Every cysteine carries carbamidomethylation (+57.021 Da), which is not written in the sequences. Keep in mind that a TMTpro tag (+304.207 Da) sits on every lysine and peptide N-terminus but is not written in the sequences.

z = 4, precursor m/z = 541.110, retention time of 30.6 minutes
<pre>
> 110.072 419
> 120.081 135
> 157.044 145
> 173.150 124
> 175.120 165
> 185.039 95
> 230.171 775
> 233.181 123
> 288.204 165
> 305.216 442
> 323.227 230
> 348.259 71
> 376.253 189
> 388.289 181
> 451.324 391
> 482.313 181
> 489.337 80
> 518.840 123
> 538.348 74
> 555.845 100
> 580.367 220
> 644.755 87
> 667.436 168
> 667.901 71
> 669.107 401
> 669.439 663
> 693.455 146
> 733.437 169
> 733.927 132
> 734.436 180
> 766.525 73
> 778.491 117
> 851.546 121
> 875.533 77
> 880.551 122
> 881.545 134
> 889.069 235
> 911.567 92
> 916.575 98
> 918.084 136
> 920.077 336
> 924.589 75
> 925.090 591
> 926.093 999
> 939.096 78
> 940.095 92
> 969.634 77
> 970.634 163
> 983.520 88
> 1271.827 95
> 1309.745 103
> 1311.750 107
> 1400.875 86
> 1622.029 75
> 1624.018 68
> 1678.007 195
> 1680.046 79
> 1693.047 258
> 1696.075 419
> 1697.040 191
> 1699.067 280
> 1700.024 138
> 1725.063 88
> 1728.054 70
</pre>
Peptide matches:
1. ALKDKIEK | highly likely
Monoisotopic mass: 2160.3988 Da
Cleavages seen: 6 of 7
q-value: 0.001
Organism: Mus musculus
Precursor neutral mass: 2160.411 Da
Order not shown by the fragments: K3-D4
Peak labels:
cleaved tag: 305.216
a1: 348.259
b1: 376.253
y1: 451.324
b2: 489.337
b4^2: 518.840
y2: 580.367
y3: 693.455

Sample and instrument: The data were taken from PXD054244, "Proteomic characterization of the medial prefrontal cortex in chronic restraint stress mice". The sample was taken from Mus musculus. Conditions of this sample: material: medial prefrontal cortex. The peptides result from digestion with trypsin. Recorded on Orbitrap Fusion Lumos.